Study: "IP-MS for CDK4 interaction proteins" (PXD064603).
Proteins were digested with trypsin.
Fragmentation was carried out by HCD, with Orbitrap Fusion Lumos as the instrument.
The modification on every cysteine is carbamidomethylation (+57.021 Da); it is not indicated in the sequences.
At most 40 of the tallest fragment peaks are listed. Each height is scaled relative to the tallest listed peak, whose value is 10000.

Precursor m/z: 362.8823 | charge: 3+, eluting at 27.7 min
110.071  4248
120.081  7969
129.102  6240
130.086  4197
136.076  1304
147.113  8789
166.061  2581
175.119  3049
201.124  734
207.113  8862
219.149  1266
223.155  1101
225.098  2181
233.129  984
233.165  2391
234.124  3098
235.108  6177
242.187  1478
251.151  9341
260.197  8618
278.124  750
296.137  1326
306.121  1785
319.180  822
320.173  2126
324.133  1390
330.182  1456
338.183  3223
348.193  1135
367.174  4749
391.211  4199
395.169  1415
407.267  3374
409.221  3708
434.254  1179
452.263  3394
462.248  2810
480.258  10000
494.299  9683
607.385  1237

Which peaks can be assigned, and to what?
147.113 = y1 +K, 260.197 = y2 +L, 407.267 = y3 +F, 494.299 = y4 +S, 607.385 = y5 +L, 251.151 = b2 +IH, 338.183 = b3 +S, 409.221 = b4 +A, 480.258 = b5 +A, 129.102 = y1-H2O, 130.086 = y1-NH3, 242.187 = y2-H2O, 320.173 = b3-H2O, 391.211 = b4-H2O, 462.248 = b5-H2O, 223.155 = a2, 452.263 = a5, 201.124 = internal LS, 207.113 = internal SF-CO, 225.098 = internal HS, 235.108 = internal SF, 278.124 = internal HSA-H2O, 296.137 = internal HSA, 330.182 = internal LSF-H2O, 348.193 = internal LSF, 367.174 = internal HSAA, 110.071 = immonium H, 120.081 = immonium F

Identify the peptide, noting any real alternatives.
IHSAALSFLK (99%)

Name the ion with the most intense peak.
The peak at m/z 480.258 is assigned to b5, which represents the first 5 residues (IHSAA), charge 1+.

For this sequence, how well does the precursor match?
Theoretical m/z = 362.8817, thus error = +1.6 ppm.

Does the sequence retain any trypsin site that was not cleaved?
None present.

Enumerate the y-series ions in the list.
y1, y2, y3, y4 and y5.